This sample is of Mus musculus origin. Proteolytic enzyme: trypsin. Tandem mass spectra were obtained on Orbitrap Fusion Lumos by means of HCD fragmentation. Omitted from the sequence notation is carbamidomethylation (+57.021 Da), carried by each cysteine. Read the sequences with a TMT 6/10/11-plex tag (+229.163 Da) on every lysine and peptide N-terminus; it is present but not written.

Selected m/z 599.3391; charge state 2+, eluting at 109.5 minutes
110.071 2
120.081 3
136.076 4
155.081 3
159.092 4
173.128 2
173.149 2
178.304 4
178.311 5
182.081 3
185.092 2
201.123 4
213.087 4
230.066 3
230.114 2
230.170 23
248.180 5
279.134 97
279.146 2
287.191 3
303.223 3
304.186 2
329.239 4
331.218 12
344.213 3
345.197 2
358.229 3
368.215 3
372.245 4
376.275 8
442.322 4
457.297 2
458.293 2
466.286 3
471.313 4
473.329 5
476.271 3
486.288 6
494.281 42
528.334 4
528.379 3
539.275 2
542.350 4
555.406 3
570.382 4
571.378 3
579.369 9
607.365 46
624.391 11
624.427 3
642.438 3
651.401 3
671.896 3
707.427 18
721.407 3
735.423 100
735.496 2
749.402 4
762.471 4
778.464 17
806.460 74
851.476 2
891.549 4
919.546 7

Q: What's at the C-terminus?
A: Tyrosine (Y)

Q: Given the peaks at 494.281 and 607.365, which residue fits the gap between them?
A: gap=113.084; residue=leucine or isoleucine (L/I); residue mass=113.084

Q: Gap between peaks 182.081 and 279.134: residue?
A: gap=97.053; residue=proline (P); residue mass=97.053

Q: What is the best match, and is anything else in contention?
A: TYLQALPY (99%)

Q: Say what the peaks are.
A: imm(Y) = 136.076 | y1 = 182.081 | tag ion = 230.170 | y2 = 279.134 | a1 = 303.223 | b1 = 331.218 | a2 = 466.286 | b2-H2O = 476.271 | b2 = 494.281 | a3 = 579.369 | b3 = 607.365 | a4 = 707.427 | b4 = 735.423 | a5 = 778.464 | b5 = 806.460 | a6 = 891.549 | b6 = 919.546

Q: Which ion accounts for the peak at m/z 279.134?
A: The peak at m/z 279.134 is y2: the last 2 residues (PY), charge 1+.